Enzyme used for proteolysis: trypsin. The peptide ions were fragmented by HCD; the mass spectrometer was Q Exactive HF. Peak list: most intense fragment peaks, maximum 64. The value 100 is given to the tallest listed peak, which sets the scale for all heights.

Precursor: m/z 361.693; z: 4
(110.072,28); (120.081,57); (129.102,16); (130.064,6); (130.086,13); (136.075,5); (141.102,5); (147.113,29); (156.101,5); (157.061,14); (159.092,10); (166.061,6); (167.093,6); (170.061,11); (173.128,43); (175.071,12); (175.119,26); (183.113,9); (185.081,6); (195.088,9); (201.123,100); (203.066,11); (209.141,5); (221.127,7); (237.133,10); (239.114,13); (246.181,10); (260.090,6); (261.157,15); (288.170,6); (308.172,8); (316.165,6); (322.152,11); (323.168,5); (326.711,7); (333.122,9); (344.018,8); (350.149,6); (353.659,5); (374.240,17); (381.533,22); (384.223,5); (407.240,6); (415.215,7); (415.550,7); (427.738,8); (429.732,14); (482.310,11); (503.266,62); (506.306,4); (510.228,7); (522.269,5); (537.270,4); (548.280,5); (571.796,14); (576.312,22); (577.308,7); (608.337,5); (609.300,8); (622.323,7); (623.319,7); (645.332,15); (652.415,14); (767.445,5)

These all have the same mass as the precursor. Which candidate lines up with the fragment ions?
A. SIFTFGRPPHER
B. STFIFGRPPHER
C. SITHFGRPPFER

Result: C, SITHFGRPPFER.

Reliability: confident, 99%
Fragment matches:
  110.072 H immonium
  120.081 F immonium
  173.128 a2
  175.119 y1
  183.113 b2-H2O
  201.123 b2
  239.114 internal TH
  323.168 y5++
  381.533 y9+++
  415.215 y10+++
  415.550 y10+++ isotope
  429.732 y7++
  503.266 y8++
  548.280 y4
  571.796 y9++
  622.323 y10++
  645.332 y5